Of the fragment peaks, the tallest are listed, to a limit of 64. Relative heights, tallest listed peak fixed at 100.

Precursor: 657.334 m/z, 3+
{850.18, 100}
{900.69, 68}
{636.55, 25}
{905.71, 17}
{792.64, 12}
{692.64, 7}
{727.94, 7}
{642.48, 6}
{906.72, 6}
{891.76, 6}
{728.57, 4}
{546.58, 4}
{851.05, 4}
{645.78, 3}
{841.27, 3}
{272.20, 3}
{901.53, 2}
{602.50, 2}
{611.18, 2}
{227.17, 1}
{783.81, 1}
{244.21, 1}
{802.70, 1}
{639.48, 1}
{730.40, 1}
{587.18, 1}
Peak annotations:
730.40 y6
546.58 y9++
692.64 y11++
727.94 y12++
792.64 y13++
850.18 y14++
900.69 y15++
272.20 b2
Peptide call: (+57.02)-ITDEAYETFLKNEIAR
Confidence in the match: 0.80
Observed mass: 1968.980 Da

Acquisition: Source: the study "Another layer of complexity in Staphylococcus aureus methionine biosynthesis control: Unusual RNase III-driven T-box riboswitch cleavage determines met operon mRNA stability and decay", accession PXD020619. The sample was sourced from Staphylococcus aureus subsp. aureus str. Newman. Experimental condition: strain: Newman; material: cells; medium: chemically defined medium without methionine; treatment: methionine addition after methionine deprivation; dose: 10 mM methionine. Proteins were cut into peptides with trypsin. MS2 resolution: low (0.5 m/z tolerance).